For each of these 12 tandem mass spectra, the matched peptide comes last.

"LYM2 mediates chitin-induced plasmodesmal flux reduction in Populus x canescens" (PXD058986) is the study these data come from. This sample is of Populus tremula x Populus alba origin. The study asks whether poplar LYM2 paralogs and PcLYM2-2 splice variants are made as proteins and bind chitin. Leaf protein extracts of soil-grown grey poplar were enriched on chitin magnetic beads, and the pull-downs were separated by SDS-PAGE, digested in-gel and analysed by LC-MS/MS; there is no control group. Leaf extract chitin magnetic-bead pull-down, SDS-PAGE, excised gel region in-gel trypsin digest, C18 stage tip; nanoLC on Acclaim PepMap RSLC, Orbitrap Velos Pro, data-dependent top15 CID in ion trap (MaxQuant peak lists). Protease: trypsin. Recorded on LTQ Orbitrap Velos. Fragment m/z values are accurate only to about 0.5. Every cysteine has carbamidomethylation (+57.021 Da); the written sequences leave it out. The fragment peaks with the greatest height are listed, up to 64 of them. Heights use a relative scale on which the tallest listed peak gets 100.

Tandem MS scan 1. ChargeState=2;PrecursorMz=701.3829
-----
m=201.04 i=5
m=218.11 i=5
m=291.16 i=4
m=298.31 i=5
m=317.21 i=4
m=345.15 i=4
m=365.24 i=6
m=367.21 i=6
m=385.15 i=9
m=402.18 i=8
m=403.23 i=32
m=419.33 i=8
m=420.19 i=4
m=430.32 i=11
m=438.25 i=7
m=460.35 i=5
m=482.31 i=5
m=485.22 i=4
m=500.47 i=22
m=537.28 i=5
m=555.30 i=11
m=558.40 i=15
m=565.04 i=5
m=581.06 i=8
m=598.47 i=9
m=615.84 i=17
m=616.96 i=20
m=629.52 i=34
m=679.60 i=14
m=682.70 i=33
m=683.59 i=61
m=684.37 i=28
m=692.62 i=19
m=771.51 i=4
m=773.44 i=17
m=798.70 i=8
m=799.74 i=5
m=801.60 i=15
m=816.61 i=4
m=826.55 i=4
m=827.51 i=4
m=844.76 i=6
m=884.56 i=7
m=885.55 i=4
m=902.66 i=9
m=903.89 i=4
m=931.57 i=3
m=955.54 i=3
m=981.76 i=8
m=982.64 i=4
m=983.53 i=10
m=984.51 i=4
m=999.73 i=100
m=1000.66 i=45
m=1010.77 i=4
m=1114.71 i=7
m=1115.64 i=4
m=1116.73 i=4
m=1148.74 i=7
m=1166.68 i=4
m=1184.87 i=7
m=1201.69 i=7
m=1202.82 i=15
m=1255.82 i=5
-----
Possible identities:
#1 LSSDPTTAAQLVAK (near certain)
Fragment ions: y10 = 999.73, y10 iso1 = 1000.66, y6 = 629.52, b4 = 403.23, b5 or y10^2+ = 500.47, precursor-H2O^2+ = 692.62, b8 = 773.44, y8 = 801.60, y5 = 558.40, y4 = 430.32, y9 = 902.66, b4-H2O = 385.15, y10-H2O = 981.76, y12 = 1201.69, y11 = 1114.71, y9-H2O = 884.56, b5-H2O = 482.31, y2 = 218.11, b13 = 1255.82, b9-H2O = 826.55, a9 = 816.61, y11 iso1 = 1115.64, y3 = 317.21, b12-H2O = 1166.68, b10-NH3 = 955.54

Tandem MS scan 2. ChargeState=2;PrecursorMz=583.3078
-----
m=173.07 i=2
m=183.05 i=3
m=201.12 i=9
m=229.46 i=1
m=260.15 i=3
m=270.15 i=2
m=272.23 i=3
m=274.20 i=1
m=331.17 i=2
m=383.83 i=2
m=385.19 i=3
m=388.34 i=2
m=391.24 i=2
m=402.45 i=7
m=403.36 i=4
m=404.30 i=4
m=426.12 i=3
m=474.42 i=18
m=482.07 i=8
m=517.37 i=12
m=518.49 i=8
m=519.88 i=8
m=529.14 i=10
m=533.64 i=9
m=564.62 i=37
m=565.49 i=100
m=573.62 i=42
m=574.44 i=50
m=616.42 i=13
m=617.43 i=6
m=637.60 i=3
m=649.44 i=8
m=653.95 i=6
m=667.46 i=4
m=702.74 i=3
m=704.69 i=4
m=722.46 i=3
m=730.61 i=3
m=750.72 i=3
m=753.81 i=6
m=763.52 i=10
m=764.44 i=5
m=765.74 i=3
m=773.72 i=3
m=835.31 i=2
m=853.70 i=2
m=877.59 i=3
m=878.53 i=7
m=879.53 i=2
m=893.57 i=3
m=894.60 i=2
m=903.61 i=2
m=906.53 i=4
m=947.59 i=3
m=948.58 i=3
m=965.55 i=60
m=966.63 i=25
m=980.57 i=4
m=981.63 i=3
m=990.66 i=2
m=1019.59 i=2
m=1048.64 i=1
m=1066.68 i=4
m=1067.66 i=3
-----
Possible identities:
#1 VTSDFVDAAIK (near certain)
Fragment ions: y9 = 965.55, precursor-H2O^2+ = 574.44, y9 iso1 = 966.63, y9-H2O^2+ = 474.42, y6 = 616.42, y5 = 517.37, y7 = 763.52, y10^2+ = 533.64, b2 = 201.12, b6 = 649.44, y4 = 402.45, y6 iso1 = 617.43, b7 = 764.44, y10 = 1066.68, b9 = 906.53, b4-H2O = 385.19, y10 iso1 = 1067.66, y9-NH3 = 948.58, y9-H2O = 947.59, b10 = 1019.59, b3-H2O = 270.15, y3 = 331.17, y10-H2O = 1048.64

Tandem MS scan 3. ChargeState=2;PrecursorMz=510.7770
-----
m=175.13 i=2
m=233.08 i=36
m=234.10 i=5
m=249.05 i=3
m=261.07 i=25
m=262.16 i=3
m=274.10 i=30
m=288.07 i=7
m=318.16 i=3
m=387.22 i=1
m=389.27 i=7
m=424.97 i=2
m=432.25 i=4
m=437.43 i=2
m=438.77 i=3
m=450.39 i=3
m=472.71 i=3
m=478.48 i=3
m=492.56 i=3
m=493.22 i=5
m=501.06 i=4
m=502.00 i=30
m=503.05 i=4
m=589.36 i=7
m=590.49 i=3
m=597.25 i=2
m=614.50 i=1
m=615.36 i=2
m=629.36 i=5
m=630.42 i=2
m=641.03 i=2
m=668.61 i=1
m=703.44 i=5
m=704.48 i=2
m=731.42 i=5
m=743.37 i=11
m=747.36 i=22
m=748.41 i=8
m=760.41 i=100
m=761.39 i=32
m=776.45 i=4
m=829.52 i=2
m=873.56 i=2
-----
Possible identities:
#1 FIGNSIDVR (near certain)
Fragment ions: y7 = 760.41, a2 = 233.08, y7 iso1 = 761.39, precursor-H2O^2+ = 502.00, y2 = 274.10, b2 = 261.07, b7 = 747.36, y7-NH3 = 743.37, b7 iso1 = 748.41, y3 = 389.27, y5 = 589.36, y6 = 703.44, b4 = 432.25, y5 iso1 = 590.49, b3 = 318.16, y8 = 873.56, y8^2+ = 437.43, y1 = 175.13, y6 iso1 = 704.48, b6-NH3 = 615.36

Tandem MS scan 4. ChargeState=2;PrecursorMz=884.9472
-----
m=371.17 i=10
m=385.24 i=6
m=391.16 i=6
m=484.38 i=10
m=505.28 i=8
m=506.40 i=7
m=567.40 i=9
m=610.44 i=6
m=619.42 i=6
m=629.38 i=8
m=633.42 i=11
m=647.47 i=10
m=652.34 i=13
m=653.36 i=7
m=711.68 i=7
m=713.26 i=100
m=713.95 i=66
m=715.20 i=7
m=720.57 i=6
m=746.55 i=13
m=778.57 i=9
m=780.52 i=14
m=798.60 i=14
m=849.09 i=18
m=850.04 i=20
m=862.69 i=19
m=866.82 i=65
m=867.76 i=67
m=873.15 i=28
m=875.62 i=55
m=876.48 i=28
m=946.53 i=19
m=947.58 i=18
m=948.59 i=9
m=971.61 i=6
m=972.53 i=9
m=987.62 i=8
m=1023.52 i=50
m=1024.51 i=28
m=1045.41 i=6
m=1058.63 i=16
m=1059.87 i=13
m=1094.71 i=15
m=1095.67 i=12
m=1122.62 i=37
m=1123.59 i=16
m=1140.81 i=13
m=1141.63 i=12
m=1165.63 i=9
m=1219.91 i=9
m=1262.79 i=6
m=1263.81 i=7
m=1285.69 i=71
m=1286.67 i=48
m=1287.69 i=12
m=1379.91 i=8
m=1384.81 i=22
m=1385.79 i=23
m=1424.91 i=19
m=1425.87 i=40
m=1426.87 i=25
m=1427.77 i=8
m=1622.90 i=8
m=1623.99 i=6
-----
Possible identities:
#1 ITGLVYVNEQFDGWK (near certain)
Fragment ions: y10 = 1285.69, precursor-H2O^2+ = 875.62, y8 = 1023.52, y10 iso1 = 1286.67, y9 = 1122.62, y8 iso1 = 1024.51, y11 iso1 = 1385.79, y11 = 1384.81, y9 iso1 = 1123.59, y6 = 780.52, y5 = 652.34, b7 = 746.55, b6 = 647.47, b5 = 484.38, b9-NH3 = 972.53, y4 = 505.28, b12 = 1379.91, b6-H2O = 629.38, b14 = 1622.90, a6 = 619.42, b4 = 385.24, b9-H2O = 971.61, b14 iso1 = 1623.99

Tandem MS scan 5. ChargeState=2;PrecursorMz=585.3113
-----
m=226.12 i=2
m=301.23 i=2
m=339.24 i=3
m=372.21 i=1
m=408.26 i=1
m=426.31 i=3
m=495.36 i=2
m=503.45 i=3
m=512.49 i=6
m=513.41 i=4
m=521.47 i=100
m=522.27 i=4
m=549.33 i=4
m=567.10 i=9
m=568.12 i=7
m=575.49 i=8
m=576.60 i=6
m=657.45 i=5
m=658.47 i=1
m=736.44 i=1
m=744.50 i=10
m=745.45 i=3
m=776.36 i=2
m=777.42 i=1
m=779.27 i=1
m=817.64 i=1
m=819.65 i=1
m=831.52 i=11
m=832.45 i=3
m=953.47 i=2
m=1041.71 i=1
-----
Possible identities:
#1 GAPLSSPVDQAK (very likely)
Fragment ions: y10^2+ = 521.47, y8 = 831.52, y7 = 744.50, y6 = 657.45, y8 iso1 = 832.45, b5 = 426.31, y7 iso1 = 745.45, b4 = 339.24, b6-H2O = 495.36, y6 iso1 = 658.47, b5-H2O = 408.26

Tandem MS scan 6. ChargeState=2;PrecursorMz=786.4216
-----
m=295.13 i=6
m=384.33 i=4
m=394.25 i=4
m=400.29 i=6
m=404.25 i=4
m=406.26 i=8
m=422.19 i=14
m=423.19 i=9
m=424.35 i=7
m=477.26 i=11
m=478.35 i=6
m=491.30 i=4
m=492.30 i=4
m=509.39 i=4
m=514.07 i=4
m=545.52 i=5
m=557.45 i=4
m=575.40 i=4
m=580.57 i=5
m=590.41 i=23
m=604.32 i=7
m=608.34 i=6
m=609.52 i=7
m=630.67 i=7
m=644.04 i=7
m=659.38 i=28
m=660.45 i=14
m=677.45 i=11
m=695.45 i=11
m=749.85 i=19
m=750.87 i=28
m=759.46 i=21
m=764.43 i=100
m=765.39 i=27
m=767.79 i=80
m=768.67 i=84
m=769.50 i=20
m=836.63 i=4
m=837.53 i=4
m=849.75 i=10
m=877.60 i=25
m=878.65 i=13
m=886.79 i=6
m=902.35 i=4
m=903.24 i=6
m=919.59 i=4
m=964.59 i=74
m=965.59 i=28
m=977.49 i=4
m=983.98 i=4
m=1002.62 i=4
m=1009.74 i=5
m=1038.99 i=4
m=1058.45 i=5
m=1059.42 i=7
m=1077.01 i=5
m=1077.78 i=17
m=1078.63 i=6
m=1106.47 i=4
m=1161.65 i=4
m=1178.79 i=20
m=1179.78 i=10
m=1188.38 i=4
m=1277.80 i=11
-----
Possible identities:
#1 FFVTLSIPEYIDK (near certain)
Fragment ions: y6 = 764.43, y8 = 964.59, y8 iso1 = 965.59, y6 iso1 = 765.39, y7 = 877.60, b5-H2O = 590.41, y10 = 1178.79, y9 = 1077.78, y7 iso1 = 878.65, b4-H2O = 477.26, b6-H2O = 677.45, b6 = 695.45, y11 = 1277.80, y10 iso1 = 1179.78, b2 = 295.13, b5 = 608.34, y9 iso1 = 1078.63, a5 = 580.57, b3 = 394.25, y10-NH3 = 1161.65

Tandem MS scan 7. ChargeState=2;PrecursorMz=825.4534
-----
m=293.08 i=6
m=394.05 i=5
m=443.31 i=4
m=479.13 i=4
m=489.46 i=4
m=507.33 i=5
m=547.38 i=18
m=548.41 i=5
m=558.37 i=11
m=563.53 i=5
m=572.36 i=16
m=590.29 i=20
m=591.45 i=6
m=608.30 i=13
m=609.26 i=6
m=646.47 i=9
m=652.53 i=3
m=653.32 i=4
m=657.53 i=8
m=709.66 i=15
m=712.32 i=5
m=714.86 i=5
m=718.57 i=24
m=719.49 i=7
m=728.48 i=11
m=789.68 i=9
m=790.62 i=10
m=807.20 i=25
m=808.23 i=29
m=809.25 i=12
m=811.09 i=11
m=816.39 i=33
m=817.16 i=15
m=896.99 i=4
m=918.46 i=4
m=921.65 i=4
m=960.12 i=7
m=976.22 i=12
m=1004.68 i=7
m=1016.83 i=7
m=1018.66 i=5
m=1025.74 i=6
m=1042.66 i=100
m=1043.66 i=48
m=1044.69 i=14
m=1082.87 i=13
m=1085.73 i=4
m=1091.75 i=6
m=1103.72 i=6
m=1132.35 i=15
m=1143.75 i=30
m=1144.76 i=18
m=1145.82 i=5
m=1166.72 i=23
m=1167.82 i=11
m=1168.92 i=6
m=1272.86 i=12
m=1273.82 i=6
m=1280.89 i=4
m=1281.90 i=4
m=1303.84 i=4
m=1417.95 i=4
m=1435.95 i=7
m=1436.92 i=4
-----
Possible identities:
#1 LTYETPEGLVSLLSK (near certain)
Fragment ions: y10 = 1042.66, y10 iso1 = 1043.66, y11 = 1143.75, y13^2+ = 718.57, b5-H2O = 590.29, y11 iso1 = 1144.76, y5 = 547.38, y11^2+ = 572.36, y13-H2O^2+ = 709.66, b5 = 608.30, y12 = 1272.86, y6 = 646.47, y13 = 1435.95, b5 iso1 = 609.26, b5-H2O iso1 = 591.45, y12 iso1 = 1273.82, b10 = 1103.72, y5 iso1 = 548.41, b4 = 507.33, b12 = 1303.84, b10-H2O = 1085.73, y13 iso1 = 1436.92, y4-NH3 = 443.31

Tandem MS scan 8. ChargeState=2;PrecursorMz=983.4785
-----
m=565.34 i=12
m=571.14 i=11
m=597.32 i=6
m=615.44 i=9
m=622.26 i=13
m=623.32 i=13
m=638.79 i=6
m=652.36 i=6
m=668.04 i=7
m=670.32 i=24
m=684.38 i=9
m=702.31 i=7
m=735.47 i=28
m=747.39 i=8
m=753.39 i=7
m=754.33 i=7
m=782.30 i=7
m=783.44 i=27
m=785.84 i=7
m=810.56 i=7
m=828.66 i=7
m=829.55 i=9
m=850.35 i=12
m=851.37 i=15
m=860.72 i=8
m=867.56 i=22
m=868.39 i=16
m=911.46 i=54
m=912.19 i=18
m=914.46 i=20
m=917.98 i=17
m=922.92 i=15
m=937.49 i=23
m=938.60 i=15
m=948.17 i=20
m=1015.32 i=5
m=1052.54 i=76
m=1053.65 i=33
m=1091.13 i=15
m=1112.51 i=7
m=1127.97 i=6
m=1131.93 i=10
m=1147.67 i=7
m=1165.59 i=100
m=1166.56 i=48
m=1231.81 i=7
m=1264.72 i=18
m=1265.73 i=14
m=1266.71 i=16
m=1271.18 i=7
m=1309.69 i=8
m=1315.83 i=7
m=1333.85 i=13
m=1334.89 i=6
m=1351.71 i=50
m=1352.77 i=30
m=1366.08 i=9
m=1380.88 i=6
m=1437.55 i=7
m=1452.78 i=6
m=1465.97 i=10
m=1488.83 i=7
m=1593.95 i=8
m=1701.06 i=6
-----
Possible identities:
#1 VDSAEISVLDSDLGSTETK (near certain)
Fragment ions: y11 = 1165.59, y10 = 1052.54, y13 = 1351.71, y11 iso1 = 1166.56, y10 iso1 = 1053.65, y13 iso1 = 1352.77, y7 = 735.47, b8-H2O = 783.44, y9 = 937.49, y17-H2O^2+ = 867.56, b9 = 914.46, y12 = 1264.72, y9 iso1 = 938.60, y12 iso1 = 1265.73, y6 = 622.26, y5 = 565.34, y8 = 850.35, b7-H2O = 684.38, b6 = 615.44, y15 = 1593.95, b7 = 702.31, y11-H2O = 1147.67, b12 = 1231.81, b15 = 1488.83, b6-H2O = 597.32

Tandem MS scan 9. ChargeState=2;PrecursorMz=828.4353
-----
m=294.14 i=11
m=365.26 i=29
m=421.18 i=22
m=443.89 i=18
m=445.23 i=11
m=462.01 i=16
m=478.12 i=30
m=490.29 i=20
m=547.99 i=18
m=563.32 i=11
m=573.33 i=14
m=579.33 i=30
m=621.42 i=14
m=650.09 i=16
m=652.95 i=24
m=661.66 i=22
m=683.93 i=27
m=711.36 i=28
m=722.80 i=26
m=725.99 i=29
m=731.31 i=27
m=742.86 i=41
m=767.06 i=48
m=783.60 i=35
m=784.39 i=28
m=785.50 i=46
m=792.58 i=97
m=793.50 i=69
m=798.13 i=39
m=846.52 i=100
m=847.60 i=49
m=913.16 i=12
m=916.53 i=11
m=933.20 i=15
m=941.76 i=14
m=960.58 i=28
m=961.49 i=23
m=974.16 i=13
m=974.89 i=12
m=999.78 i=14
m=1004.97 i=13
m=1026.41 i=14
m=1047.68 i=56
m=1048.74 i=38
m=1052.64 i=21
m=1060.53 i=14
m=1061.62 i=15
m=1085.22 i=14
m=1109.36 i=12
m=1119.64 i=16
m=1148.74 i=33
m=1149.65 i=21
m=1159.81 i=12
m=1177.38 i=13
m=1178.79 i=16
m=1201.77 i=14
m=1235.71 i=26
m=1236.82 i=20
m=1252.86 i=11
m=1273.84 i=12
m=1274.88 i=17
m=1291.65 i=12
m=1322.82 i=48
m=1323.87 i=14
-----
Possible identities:
#1 AYVSSTSNPVATIAFK (near certain)
Fragment ions: y8 = 846.52, y10 = 1047.68, y8 iso1 = 847.60, y13 = 1322.82, y10 iso1 = 1048.74, y11 = 1148.74, y5 = 579.33, y4 = 478.12, y3 = 365.26, y9 = 960.58, y12 = 1235.71, b4 = 421.18, y11 iso1 = 1149.65, b5-H2O = 490.29, y12 iso1 = 1236.82, b12 = 1178.79, y13 iso1 = 1323.87, b11-NH3 = 1060.53, b13 = 1291.65, y2 = 294.14

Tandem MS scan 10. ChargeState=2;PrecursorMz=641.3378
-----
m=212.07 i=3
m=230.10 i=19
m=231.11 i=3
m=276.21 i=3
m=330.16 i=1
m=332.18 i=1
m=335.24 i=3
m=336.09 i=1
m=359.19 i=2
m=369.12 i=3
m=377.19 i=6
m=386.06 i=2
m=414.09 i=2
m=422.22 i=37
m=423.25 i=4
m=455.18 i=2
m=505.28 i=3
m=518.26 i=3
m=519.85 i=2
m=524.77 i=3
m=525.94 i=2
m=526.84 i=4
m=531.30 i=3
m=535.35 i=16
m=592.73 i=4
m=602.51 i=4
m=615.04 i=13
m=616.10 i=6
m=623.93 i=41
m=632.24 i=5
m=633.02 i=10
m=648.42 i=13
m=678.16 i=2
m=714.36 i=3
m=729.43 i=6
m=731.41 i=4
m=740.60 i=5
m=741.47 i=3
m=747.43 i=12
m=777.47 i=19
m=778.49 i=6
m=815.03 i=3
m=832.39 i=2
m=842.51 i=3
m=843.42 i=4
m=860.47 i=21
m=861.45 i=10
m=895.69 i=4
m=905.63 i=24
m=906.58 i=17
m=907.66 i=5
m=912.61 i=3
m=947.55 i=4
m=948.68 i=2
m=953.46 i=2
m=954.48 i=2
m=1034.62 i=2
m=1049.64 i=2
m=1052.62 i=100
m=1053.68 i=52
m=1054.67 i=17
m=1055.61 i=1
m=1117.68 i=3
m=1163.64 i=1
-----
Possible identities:
#1 TQFQEIISSTK (near certain)
Fragment ions: y9 = 1052.62, y9 iso1 = 1053.68, y4 = 422.22, y8 = 905.63, b7 = 860.47, y7 = 777.47, b2 = 230.10, y8 iso1 = 906.58, y5 = 535.35, y6 = 648.42, b6 = 747.43, b7 iso1 = 861.45, b6-H2O = 729.43, y7 iso1 = 778.49, b3 = 377.19, b8 = 947.55, y4 iso1 = 423.25, y9^2+ = 526.84, b7-NH3 = 843.42, y3 = 335.24, b4 = 505.28, b7-H2O = 842.51, b10-H2O = 1117.68, b2-H2O = 212.07, b3-H2O = 359.19, b8 iso1 = 948.68, y10-NH3 = 1163.64

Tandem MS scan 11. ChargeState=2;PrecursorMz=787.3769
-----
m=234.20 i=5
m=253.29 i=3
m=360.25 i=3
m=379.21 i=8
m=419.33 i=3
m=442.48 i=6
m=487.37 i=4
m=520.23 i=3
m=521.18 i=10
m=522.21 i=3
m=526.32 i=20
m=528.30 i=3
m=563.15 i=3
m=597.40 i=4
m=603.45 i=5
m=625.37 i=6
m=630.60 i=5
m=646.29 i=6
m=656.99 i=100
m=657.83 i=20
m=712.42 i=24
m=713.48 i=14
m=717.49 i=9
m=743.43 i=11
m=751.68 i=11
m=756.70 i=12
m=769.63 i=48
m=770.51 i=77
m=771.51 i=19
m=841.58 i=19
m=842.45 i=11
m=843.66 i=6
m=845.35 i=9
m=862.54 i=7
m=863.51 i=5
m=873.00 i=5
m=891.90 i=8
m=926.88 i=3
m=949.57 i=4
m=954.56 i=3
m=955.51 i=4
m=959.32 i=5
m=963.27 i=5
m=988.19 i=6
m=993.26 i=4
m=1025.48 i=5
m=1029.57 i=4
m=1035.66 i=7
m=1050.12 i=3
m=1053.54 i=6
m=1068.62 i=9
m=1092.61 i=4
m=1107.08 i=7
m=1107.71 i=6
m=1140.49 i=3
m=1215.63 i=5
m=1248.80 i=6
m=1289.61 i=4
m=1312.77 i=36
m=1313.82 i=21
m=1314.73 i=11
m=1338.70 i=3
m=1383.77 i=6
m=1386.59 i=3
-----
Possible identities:
#1 NFPFNLESVM[+15.9949]FGR (near certain)
Fragment ions: y11^2+ = 656.99, y11 = 1312.77, y6 = 712.42, y11 iso1 = 1313.82, y4 = 526.32, y7 = 841.58, y6 iso1 = 713.48, y7 iso1 = 842.45, y9 = 1068.62, y3 = 379.21, b7 = 862.54, y5 = 625.37, b5-NH3 = 603.45, a2 = 234.20, y10 = 1215.63, b7 iso1 = 863.51, b8 = 949.57, y8 = 954.56

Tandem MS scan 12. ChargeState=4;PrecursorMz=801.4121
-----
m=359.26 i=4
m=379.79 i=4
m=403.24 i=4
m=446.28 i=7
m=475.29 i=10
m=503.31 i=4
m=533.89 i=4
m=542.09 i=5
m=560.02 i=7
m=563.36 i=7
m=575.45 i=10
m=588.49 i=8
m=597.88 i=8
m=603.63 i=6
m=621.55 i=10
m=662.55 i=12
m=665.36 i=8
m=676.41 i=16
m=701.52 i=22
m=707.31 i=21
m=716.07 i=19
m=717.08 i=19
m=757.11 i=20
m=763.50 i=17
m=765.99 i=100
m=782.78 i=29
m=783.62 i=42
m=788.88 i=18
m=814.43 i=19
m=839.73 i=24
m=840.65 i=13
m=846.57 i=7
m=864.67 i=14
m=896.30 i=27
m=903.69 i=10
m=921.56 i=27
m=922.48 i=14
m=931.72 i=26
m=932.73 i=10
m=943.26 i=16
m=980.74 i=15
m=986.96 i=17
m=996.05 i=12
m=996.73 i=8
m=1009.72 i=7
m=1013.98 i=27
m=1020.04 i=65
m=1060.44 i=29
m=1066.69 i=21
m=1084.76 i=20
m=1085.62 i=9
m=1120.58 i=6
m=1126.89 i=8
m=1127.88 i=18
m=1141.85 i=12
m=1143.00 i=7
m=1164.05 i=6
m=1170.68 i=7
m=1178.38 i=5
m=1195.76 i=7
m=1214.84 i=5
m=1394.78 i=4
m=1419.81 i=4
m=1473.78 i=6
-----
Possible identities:
#1 VVHYGHVVEAGSSLELIAQEYGTSTDTLVK (very likely)
Fragment ions: b15^2+ = 782.78, b20^2+ = 1060.44, y9 = 921.56, b17^2+ = 896.30, b18^2+ = 931.72, b16^2+ = 839.73, y10-H2O = 1066.69, b20^3+ or y13^2+ = 707.31, y10 = 1084.76, b23^3+ = 814.43, y7 = 763.50, y6 = 676.41, y9 iso1 = 922.48, y8 = 864.67, b21^2+ = 1141.85, b18^3+ = 621.55, y5 = 575.45, y10 iso1 = 1085.62, b17^3+ = 597.88, a6 = 665.36, y8-H2O = 846.57, y11-H2O = 1195.76, b8^2+ = 446.28, y3 = 359.26, y13-H2O = 1394.78